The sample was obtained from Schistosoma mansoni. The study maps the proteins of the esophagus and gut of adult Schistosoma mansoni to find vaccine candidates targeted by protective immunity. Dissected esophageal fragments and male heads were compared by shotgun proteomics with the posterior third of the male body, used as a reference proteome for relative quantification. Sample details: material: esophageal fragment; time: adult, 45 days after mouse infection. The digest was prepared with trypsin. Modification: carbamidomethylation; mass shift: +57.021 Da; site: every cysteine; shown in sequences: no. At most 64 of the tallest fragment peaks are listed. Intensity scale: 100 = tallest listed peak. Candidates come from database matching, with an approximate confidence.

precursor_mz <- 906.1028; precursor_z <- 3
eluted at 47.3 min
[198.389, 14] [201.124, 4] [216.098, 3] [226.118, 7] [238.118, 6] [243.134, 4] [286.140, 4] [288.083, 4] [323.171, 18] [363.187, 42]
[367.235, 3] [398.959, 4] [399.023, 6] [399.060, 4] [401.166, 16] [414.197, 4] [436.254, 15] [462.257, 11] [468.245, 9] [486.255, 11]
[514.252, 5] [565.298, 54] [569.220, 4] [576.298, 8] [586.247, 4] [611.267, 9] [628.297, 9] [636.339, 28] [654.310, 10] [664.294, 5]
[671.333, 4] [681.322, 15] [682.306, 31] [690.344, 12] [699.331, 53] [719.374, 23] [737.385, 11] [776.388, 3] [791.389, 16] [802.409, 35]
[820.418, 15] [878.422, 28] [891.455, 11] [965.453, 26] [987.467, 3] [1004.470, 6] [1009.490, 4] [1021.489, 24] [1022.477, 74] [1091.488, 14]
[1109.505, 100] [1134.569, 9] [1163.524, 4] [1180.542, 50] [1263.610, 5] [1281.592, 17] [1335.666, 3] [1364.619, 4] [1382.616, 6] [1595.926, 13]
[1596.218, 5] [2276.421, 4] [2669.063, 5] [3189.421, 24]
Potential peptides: {"LGDDLNAPPQLEATTASGSSTNNVSEK": 0.99}
PTMs: none; Theoretical neutral mass: 2715.2835 Da; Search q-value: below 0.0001; Protein match: NSFL1 cofactor p47 (G4VAK6); Measured neutral mass: 2715.287 Da; Residues whose order the peaks leave open: L1-D3, P8-Q10, A13-T14, S25-K27
Fragment matches: internal TN = 216.098 | internal PQ = 226.118 | internal LE = 243.134 | b3 = 286.140 | internal GDD = 288.083 | internal PPQ = 323.171 | y3 = 363.187 | b4 = 401.166 | internal DLNA = 414.197 | internal PPQL = 436.254 | y4 = 462.257 | internal PQLE = 468.245 | a5 = 486.255 | b5 = 514.252 | internal PPQLE = 565.298 | y5 = 576.298 | b6-NH3 = 611.267 | b6 = 628.297 | internal PPQLEA = 636.339 | a7 = 671.333 | b7-H2O = 681.322 | b7-NH3 = 682.306 | y6 = 690.344 | b7 = 699.331 | y7 = 791.389 | y8 = 878.422 | y9 = 965.453 | b10-NH3 = 1004.470 | y20^2 = 1009.490 | b10 = 1021.489 | y10 = 1022.477 | y11-H2O = 1091.488 | y11 = 1109.505 | b11 = 1134.569 | y12-NH3 = 1163.524 | y12 = 1180.542 | b12 = 1263.610 | y13 = 1281.592 | y14-H2O = 1364.619